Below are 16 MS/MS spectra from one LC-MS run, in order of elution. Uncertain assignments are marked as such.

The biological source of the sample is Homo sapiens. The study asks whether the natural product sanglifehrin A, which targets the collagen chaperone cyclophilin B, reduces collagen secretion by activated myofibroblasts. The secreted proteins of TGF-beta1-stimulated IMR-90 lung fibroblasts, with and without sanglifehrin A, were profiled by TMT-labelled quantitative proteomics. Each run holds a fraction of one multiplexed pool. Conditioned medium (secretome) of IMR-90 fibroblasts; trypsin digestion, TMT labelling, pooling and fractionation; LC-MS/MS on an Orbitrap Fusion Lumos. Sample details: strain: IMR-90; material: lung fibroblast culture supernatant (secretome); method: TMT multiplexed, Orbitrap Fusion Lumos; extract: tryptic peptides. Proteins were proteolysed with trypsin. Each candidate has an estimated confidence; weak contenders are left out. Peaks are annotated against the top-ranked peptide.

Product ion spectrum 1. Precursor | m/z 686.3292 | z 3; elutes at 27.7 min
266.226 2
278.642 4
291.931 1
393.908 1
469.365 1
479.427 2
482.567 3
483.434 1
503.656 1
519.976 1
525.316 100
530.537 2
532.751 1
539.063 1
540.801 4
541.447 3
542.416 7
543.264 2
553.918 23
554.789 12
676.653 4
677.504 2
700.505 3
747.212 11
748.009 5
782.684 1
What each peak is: none
Top hit: none found

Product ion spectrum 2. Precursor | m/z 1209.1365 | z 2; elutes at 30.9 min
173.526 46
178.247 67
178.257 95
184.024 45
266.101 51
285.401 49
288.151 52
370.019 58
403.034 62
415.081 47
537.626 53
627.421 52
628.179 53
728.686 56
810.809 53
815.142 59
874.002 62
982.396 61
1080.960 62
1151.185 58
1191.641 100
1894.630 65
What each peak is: none
Top hit: no reliable match

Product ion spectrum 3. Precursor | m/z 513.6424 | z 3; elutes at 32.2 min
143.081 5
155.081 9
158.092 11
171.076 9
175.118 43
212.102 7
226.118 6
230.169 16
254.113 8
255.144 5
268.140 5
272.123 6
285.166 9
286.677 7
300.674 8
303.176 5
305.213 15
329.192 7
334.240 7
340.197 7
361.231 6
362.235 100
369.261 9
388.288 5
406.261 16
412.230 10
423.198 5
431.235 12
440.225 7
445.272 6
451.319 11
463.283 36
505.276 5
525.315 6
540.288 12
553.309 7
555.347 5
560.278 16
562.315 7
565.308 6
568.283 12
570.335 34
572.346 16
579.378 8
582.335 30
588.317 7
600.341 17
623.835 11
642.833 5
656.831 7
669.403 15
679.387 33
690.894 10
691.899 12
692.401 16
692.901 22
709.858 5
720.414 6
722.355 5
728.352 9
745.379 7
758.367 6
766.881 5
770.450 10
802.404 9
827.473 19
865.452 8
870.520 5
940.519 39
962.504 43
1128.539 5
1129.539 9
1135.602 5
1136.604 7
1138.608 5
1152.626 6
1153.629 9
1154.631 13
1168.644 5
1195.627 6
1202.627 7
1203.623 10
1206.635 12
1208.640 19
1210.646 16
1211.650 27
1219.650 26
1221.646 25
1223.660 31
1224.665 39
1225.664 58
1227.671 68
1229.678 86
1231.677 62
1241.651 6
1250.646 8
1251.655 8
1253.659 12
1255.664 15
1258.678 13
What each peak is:
y1 +R: 175.12
y2 +Q: 303.18
y3 +Q: 431.24
y4 +E: 560.28
y6 +LE: 802.40
y6+++: 268.14
b1++ +[+304.2071]-K[+304.2071]: 369.26
y1-NH3: 158.09
y2-H2O: 285.17
whole tag: 305.21
Top hit: [+304.2071]-K[+304.2071]LEEQQR, probability 0.75; something else, probability 0.25

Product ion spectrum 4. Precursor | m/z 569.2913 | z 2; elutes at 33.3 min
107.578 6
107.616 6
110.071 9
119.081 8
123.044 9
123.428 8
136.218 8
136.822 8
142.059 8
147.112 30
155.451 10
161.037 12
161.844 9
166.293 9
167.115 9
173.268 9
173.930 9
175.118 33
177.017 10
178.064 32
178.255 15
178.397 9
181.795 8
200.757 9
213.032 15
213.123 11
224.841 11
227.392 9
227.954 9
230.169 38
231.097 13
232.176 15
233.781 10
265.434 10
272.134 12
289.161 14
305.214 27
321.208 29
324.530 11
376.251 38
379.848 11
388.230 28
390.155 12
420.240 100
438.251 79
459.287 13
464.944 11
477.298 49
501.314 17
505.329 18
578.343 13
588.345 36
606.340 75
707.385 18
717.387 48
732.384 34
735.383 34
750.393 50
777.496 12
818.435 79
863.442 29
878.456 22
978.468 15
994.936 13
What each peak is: none
Top hit: not identified

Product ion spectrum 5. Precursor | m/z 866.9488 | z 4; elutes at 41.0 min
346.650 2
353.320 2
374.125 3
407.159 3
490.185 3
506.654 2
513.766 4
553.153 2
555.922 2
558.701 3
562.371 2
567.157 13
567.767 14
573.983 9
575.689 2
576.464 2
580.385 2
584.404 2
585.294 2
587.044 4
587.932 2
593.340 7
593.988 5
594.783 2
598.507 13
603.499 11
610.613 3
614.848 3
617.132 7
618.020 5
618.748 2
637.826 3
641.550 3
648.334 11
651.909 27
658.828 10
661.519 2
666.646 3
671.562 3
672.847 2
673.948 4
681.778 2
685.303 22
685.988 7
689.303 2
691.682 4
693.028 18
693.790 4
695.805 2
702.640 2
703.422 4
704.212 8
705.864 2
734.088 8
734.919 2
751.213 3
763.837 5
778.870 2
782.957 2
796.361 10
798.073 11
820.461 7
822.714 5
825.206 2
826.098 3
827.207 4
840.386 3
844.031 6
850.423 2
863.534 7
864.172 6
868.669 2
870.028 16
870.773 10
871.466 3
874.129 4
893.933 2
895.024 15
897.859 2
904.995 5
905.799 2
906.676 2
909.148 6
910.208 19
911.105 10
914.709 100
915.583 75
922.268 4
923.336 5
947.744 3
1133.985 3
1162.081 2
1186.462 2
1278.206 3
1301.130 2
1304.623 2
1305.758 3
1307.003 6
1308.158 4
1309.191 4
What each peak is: none
Top hit: not identified

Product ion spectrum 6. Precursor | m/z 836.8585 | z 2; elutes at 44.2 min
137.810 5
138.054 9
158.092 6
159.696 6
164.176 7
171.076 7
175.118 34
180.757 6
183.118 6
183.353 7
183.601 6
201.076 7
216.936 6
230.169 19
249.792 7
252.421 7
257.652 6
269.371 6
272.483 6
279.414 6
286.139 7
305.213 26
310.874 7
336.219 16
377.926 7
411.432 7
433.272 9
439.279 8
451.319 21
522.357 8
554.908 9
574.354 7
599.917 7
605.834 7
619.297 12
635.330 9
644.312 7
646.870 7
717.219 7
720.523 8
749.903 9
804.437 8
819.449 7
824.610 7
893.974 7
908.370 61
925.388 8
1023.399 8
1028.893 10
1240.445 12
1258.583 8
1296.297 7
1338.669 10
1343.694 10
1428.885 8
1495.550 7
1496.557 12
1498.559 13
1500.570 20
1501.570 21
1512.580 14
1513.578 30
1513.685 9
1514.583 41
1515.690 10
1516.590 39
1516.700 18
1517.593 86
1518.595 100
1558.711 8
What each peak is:
y1 +R: 175.12
y6: 619.30
y8 +C[+57.0215]E: 908.37
y9 +D: 1023.40
y11 +GC[+57.0215]: 1240.45
b1 +[+304.2071]-Q: 433.27
b5: 925.39
y1-NH3: 158.09
whole tag: 305.21
Top hit: [+304.2071]-QGC[+57.0215]DC[+57.0215]EC[+57.0215]LGGGR, probability 0.80; something else, probability 0.20

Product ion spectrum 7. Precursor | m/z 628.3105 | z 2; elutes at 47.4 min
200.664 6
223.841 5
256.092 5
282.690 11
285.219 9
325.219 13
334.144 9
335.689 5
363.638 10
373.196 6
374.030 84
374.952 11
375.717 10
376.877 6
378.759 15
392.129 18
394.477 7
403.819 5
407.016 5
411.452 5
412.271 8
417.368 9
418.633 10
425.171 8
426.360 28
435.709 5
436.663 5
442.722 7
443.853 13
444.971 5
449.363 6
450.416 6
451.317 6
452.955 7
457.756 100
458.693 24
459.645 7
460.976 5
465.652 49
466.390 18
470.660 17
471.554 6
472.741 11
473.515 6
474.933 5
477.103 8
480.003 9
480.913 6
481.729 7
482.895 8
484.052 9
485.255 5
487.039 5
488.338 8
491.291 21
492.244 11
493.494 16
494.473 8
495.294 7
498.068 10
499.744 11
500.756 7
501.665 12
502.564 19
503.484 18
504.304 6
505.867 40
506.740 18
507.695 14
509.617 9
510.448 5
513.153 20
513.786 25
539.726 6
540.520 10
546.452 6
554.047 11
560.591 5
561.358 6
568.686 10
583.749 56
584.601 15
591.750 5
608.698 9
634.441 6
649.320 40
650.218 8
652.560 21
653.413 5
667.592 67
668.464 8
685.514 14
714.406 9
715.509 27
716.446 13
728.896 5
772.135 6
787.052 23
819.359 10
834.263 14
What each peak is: none
Top hit: not identified

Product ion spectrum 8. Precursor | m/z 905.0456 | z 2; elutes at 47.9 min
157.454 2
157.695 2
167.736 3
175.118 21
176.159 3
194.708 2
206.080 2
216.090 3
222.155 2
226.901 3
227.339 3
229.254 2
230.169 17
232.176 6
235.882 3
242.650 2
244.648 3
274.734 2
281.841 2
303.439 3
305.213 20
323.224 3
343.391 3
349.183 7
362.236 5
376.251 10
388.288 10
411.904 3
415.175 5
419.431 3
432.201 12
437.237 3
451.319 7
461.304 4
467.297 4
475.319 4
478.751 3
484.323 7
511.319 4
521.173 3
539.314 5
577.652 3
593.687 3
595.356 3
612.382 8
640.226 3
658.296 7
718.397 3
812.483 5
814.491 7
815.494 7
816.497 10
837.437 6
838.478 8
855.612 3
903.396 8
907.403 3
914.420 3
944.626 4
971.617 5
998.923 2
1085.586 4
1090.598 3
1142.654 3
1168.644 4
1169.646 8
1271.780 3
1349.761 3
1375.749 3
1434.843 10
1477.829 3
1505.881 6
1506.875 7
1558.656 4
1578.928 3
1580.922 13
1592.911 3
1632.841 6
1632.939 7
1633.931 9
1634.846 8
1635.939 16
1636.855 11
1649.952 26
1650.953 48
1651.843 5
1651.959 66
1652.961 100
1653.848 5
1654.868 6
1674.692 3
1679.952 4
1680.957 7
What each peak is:
y1 +R: 175.12
y4 +PLV: 484.32
y5 +Q: 612.38
y7 +PE: 838.48
b1 +[+304.2071]-A: 376.25
b2 +Y: 539.31
b3 +K[+304.2071]: 971.62
y4-NH3: 467.30
y5-NH3: 595.36
a2: 511.32
whole tag: 305.21
Top hit: [+304.2071]-AYK[+304.2071]PEQPLVR, probability 0.80; something else, probability 0.20

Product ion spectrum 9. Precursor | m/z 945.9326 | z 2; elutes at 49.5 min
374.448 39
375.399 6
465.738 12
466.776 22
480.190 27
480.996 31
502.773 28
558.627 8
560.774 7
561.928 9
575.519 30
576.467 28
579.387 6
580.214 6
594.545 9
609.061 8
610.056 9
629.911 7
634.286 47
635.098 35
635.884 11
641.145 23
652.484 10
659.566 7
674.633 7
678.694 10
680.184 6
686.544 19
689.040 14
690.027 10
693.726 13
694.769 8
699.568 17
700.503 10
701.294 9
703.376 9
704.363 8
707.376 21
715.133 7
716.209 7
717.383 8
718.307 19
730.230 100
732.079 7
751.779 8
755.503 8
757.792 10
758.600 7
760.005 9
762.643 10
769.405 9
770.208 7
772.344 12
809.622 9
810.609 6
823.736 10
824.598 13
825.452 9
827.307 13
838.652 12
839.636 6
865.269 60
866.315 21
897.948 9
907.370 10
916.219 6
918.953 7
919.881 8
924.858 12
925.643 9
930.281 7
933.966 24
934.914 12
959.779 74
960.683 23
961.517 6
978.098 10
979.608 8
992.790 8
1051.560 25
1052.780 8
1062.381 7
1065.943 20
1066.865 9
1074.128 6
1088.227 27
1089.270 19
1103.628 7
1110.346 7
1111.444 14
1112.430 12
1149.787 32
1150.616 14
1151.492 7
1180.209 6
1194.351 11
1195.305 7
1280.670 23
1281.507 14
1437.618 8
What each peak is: none
Top hit: no confident match

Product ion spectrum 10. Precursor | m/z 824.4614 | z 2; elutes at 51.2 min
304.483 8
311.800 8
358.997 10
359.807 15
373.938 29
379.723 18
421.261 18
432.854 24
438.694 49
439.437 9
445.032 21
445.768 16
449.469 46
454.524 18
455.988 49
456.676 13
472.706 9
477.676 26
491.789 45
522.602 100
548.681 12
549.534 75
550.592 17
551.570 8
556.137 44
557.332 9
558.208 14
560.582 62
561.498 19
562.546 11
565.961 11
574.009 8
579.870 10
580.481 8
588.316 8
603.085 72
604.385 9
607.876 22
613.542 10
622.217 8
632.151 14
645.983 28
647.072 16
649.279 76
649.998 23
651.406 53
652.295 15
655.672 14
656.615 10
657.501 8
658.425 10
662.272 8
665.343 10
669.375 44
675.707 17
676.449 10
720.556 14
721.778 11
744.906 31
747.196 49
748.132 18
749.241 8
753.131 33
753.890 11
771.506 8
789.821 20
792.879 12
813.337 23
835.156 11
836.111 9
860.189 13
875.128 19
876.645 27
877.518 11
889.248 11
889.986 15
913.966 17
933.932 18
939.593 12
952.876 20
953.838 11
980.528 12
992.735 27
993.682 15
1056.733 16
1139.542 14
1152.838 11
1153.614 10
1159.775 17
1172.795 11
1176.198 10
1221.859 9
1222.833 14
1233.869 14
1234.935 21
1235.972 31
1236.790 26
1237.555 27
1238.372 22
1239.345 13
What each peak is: none
Top hit: no peptide assigned

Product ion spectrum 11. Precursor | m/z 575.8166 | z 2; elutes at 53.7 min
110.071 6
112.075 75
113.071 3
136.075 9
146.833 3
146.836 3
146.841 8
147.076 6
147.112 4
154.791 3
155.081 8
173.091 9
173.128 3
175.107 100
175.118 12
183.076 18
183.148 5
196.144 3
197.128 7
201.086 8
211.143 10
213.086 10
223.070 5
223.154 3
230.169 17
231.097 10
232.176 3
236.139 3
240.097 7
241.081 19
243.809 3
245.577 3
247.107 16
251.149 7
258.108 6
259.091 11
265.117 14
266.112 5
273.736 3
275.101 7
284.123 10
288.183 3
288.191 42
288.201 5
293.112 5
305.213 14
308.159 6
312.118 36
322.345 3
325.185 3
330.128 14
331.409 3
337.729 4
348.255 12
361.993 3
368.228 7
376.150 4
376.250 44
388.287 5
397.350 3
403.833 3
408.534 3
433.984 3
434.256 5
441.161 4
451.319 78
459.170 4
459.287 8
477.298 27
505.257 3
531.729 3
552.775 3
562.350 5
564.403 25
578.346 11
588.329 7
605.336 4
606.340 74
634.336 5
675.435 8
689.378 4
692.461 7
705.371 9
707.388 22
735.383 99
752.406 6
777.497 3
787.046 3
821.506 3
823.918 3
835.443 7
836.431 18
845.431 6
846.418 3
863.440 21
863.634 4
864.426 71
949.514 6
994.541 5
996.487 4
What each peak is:
y1 +K[+304.2071]: 451.32
y3 +LQ: 692.46
y4 +E: 821.51
b2 +[+42.0106]-AS: 201.09
b3 +E: 330.13
b4 +E: 459.17
y2-NH3: 562.35
y3-NH3: 675.44
b2-H2O: 183.08
b3-H2O: 312.12
b4-H2O: 441.16
a2: 173.09
whole tag: 305.21
Top hit: [+42.0106]-ASEELQK[+304.2071], probability 0.35; something else, probability 0.65

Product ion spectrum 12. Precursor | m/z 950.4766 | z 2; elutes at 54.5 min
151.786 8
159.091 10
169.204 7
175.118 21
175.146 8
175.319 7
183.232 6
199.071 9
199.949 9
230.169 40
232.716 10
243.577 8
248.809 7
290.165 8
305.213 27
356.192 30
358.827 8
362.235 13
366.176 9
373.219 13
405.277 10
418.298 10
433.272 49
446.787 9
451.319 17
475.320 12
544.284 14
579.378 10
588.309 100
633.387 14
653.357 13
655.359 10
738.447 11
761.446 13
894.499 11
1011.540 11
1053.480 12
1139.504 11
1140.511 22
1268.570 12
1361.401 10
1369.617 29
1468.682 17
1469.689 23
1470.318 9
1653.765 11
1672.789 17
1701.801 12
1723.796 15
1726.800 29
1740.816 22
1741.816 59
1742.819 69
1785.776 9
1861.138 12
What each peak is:
y1 +R: 175.12
y3 +PT: 373.22
y5 +TN: 588.31
y9: 1139.50
b1 +[+304.2071]-Q: 433.27
b3 +VT: 633.39
b4 +Q: 761.45
b6 +SY: 1011.54
y3-NH3: 356.19
a1: 405.28
imm W: 159.09
whole tag: 305.21
Top hit: [+304.2071]-QVTQSYWDTNPTR, probability 0.85; something else, probability 0.15
Modifications: a TMTpro tag on the N-terminus
Mass error: -3.2 ppm
Cleavages seen: 7 of 12
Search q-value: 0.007

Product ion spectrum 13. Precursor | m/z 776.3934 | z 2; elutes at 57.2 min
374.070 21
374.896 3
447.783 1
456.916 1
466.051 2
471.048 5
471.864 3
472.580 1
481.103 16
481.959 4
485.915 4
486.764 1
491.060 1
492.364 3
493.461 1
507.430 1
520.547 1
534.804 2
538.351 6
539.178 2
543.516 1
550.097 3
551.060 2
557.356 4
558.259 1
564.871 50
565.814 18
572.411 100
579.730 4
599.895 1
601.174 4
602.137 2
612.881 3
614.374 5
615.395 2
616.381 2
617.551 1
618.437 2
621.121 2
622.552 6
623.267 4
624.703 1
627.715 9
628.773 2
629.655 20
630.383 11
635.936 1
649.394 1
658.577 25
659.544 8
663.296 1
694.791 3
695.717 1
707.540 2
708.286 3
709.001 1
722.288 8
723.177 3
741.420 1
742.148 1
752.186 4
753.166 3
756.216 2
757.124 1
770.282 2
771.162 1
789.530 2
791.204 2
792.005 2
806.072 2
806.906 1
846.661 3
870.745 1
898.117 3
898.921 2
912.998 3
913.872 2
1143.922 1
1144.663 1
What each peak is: none
Top hit: unknown

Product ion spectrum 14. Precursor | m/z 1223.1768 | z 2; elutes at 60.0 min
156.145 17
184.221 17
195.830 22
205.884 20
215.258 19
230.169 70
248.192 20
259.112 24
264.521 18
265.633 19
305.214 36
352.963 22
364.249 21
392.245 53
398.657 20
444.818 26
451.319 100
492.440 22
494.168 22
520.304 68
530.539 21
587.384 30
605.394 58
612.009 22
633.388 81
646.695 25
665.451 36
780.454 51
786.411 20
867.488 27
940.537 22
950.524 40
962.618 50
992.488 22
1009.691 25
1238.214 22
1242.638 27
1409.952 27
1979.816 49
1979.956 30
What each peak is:
y1 +K[+304.2071]: 451.32
y3 +TI: 665.45
y6 +PTV: 962.62
b1 +[+304.2071]-S: 392.25
b2 +Q: 520.30
b3 +I: 633.39
b4 +F: 780.45
b5 +S: 867.49
b6-H2O: 950.52
a1: 364.25
a3: 605.39
whole tag: 305.21
Top hit: [+304.2071]-SQIFSTASDNQPTVTIK[+304.2071], probability 0.95
Modifications: a TMTpro tag on the N-terminus and a TMTpro tag on K17
Mass error: -0.7 ppm
Cleavages seen: 8 of 16
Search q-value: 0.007

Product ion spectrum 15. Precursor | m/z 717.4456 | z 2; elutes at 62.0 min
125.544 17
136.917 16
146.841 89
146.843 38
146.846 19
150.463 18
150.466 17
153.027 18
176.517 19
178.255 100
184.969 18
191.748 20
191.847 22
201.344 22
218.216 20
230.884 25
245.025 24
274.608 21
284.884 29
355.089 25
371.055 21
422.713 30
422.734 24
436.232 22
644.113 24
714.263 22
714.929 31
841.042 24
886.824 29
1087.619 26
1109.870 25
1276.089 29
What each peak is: none
Top hit: no confident match

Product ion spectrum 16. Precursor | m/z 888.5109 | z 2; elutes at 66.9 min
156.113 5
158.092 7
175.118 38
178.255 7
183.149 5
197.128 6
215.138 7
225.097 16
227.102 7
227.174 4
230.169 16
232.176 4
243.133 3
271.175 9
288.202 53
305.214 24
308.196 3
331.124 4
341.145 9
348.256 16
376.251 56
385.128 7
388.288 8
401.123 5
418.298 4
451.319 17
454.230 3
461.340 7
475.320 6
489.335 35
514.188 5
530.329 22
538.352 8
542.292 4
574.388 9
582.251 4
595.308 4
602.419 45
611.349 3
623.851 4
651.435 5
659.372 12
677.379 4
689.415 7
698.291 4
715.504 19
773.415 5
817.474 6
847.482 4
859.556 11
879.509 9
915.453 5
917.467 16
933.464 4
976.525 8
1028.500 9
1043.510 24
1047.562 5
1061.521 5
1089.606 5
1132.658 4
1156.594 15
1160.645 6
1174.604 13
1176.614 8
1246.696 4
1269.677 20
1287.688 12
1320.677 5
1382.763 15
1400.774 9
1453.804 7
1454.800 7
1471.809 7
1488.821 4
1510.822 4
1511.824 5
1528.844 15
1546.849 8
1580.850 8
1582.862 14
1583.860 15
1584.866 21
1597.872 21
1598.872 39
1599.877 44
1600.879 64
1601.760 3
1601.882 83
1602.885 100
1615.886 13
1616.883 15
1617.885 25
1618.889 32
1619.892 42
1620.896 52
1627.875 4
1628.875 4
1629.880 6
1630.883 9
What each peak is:
y1 +R: 175.12
y2 +L: 288.20
y10: 1174.60
y11 +I: 1287.69
b1 +[+304.2071]-L: 418.30
b2 +A: 489.34
b3 +I: 602.42
b11: 1488.82
y1-NH3: 158.09
y2-NH3: 271.18
y10-H2O: 1156.59
y11-H2O: 1269.68
b12-NH3: 1584.87
a2: 461.34
precursor-H2O++: 879.51
whole tag: 305.21
Top hit: [+304.2071]-LAIQTISDNLDLR, probability 0.40; something else, probability 0.60